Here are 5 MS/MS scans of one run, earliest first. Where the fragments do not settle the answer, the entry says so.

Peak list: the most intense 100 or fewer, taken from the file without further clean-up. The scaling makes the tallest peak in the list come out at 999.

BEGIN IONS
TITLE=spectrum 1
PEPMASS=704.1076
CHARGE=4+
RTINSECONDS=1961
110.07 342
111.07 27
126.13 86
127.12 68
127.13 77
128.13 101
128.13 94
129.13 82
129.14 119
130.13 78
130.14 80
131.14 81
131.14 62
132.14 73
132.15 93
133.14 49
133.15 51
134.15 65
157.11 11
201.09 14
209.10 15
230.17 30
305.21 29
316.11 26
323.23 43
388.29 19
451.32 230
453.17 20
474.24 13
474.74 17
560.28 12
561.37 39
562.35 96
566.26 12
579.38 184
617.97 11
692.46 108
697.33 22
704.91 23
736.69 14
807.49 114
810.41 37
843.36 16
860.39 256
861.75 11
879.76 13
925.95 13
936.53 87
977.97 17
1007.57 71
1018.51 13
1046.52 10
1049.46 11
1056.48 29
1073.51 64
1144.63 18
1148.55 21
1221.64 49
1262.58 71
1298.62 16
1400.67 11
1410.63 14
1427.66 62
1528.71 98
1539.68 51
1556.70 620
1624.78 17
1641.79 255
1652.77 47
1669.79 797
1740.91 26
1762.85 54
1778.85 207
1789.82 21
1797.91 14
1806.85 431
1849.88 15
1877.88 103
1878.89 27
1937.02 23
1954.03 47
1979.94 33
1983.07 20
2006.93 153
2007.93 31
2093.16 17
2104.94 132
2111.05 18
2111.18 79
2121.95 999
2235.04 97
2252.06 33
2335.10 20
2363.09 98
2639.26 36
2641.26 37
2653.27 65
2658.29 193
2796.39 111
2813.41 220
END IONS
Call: RTQSSGQDGRPQEELHAEDLQK[TMTpro]
Certainty: confident, 99%
What each peak is: y1 +K[TMTpro] at 451.32; y2 +Q at 579.38; y3 +L at 692.46; y4 +D at 807.49; y5 +E at 936.53; y6 +A at 1007.57; y7 +H at 1144.63; y12 at 1740.91; y14 +GR at 1954.03; b5 at 560.28; b8 +GQD at 860.39; b10 +GR at 1073.51; b12 +PQ at 1298.62; b13 +E at 1427.66; b14 +E at 1556.70; b15 +L at 1669.79; b16 +H at 1806.85; b17 +A at 1877.88; b18 +E at 2006.93; b19 +D at 2121.95; b20 +L at 2235.04; b21 +Q at 2363.09; y2-H2O at 561.37; y2-NH3 at 562.35; y14-NH3 at 1937.02; b8-NH3 at 843.36; b10-NH3 at 1056.48; b13-NH3 at 1410.63; b14-NH3 at 1539.68; b15-NH3 at 1652.77; b16-NH3 at 1789.82; b19-NH3 at 2104.94; a14 at 1528.71; a15 at 1641.79; a16 at 1778.85; a17 at 1849.88; a21 at 2335.10; parent at 2813.41; internal-AE at 201.09; internal-HA at 209.10; internal-AED at 316.11; internal-HAED at 453.17; imm. H at 110.07; whole tag at 305.21; tag reporter at 126.13; tag reporter at 127.12; tag reporter at 127.13; tag reporter at 128.13; tag reporter at 128.13; tag reporter at 129.13; tag reporter at 129.14; tag reporter at 130.13; tag reporter at 130.14; tag reporter at 131.14; tag reporter at 131.14; tag reporter at 132.14; tag reporter at 132.15; tag reporter at 133.14; tag reporter at 133.15; tag reporter at 134.15; imm. H isotope at 111.07; b17 isotope at 1878.89; b18 isotope at 2007.93

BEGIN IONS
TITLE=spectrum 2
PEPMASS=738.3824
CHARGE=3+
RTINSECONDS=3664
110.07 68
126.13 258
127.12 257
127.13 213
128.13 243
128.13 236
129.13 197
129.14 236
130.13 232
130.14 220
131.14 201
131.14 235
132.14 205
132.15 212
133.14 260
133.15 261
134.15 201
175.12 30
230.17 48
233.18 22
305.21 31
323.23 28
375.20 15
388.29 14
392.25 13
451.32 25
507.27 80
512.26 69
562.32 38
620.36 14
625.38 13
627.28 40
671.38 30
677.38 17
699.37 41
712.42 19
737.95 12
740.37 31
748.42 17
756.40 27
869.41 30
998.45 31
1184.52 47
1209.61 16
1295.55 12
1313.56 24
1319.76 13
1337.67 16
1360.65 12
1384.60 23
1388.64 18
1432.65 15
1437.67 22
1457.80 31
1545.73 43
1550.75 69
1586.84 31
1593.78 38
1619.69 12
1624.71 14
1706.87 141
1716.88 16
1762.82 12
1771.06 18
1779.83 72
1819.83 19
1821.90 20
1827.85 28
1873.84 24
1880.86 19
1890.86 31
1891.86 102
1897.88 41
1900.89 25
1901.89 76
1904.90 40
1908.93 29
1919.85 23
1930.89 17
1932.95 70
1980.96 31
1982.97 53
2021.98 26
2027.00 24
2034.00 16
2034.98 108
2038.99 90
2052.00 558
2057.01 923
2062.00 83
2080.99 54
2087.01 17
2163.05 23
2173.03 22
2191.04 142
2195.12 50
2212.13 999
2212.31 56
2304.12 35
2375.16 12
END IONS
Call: unidentified

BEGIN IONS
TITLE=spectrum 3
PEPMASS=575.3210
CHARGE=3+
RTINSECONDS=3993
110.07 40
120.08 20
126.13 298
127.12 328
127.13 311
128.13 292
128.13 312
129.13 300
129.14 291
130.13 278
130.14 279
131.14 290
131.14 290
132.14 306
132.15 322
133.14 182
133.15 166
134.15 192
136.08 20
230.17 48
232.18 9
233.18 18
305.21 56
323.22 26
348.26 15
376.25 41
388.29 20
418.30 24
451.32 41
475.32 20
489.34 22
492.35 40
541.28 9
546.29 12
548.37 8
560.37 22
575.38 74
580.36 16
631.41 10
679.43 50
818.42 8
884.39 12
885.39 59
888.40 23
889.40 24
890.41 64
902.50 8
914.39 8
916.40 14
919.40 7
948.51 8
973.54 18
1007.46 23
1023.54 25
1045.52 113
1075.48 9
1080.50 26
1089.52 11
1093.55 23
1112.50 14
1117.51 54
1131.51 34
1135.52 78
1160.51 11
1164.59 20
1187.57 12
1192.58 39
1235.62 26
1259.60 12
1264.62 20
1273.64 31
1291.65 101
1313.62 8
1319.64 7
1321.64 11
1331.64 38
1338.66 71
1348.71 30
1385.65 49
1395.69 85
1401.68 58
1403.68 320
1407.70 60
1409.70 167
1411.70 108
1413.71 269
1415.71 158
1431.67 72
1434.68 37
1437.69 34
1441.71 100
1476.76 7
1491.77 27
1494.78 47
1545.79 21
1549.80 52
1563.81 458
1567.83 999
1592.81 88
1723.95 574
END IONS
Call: no reliable match

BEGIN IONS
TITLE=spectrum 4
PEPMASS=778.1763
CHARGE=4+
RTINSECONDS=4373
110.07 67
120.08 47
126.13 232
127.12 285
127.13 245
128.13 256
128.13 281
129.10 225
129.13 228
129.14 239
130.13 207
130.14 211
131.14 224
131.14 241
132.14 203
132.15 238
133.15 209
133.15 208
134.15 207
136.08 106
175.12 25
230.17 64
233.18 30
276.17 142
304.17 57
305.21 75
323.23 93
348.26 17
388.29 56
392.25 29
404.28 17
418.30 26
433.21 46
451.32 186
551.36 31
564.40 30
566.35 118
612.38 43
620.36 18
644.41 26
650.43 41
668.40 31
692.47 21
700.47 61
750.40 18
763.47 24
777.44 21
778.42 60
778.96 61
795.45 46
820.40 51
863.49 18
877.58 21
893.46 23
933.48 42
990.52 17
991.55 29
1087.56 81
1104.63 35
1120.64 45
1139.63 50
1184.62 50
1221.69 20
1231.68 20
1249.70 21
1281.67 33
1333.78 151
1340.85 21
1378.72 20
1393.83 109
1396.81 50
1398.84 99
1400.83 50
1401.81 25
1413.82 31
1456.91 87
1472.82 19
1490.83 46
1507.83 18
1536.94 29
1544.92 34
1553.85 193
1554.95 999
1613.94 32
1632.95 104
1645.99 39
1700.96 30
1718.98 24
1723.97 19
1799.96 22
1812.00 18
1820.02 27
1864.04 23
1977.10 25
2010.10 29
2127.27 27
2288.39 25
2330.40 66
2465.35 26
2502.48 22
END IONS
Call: [TMTpro]-SPSEDLPGIK[TMTpro]PPPPPPPLAQGHDR at M+2
Certainty: probable, 90%
What each peak is: y1 +R at 175.12; y8 at 893.46; y9 +P at 990.52; y11 +PP at 1184.62; y12 +P at 1281.67; y13 +P at 1378.72; b1 +[TMTpro]-S at 392.25; b5 at 820.40; b6 +L at 933.48; b8 +PG at 1087.56; b10 +IK[TMTpro] at 1632.95; imm. H at 110.07; whole tag at 305.21; tag reporter at 126.13; tag reporter at 127.12; tag reporter at 127.13; tag reporter at 128.13; tag reporter at 128.13; tag reporter at 129.13; tag reporter at 129.14; tag reporter at 130.13; tag reporter at 130.14; tag reporter at 131.14; tag reporter at 131.14; tag reporter at 132.14; tag reporter at 132.15; tag reporter at 133.15; tag reporter at 133.15; tag reporter at 134.15

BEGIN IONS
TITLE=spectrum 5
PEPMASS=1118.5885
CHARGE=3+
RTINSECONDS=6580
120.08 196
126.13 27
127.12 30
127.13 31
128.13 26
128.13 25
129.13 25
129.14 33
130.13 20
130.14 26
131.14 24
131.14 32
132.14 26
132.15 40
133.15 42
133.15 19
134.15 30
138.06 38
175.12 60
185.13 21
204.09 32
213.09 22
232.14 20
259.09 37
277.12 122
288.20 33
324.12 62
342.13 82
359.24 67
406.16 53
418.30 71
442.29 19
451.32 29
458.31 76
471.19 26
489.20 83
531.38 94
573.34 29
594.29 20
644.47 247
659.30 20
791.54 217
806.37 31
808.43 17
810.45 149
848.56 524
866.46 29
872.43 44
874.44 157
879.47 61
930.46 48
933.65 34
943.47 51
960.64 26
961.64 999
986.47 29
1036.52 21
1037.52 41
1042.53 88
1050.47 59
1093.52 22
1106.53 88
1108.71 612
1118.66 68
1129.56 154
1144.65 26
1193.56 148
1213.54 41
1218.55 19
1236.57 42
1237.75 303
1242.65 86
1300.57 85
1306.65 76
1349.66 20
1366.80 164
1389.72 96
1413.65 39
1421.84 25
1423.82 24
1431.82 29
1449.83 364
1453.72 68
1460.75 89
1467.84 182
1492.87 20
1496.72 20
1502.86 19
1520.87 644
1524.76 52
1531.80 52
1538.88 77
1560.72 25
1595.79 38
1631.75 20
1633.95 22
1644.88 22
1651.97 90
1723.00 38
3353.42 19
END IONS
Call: [TMTpro]-ILIFGLFEETALAAFLSYC[Carbamidomethyl]P[Oxidation]GM[Oxidation]DVALR
Certainty: likely, 70%
What each peak is: y1 +R at 175.12; y2 +L at 288.20; y3 +A at 359.24; y4 +V at 458.31; y5 +D at 573.34; y9 at 1050.47; y10 +Y at 1213.54; y11 +S at 1300.57; y12 +L at 1413.65; y13 +F at 1560.72; y14 +A at 1631.75; b1 +[TMTpro]-I at 418.30; b2 +L at 531.38; b3 +I at 644.47; b4 +F at 791.54; b5 +G at 848.56; b6 +L at 961.64; b7 +F at 1108.71; b8 +E at 1237.75; b9 +E at 1366.80; b10 +T at 1467.84; b11 +A at 1538.88; b12 +L at 1651.97; b13 +A at 1723.00; y8-H2O at 872.43; y9-CH4SO at 986.47; y11-CH4SO at 1236.57; y12-CH4SO at 1349.66; y13-CH4SO at 1496.72; b10-H2O at 1449.83; b11-H2O at 1520.87; b12-H2O at 1633.95; a6 at 933.65; internal-AL at 185.13; internal-EE at 259.09; internal-FE at 277.12; internal-FEE at 406.16; imm. F at 120.08; tag reporter at 126.13; tag reporter at 127.12; tag reporter at 127.13; tag reporter at 128.13; tag reporter at 128.13; tag reporter at 129.13; tag reporter at 129.14; tag reporter at 130.13; tag reporter at 130.14; tag reporter at 131.14; tag reporter at 131.14; tag reporter at 132.14; tag reporter at 132.15; tag reporter at 133.15; tag reporter at 133.15; tag reporter at 134.15

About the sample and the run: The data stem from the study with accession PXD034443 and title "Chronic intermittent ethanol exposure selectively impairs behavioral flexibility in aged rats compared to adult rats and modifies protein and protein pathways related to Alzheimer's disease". Sample origin: Rattus norvegicus. The protease used was trypsin. Instrument = Q Exactive HF.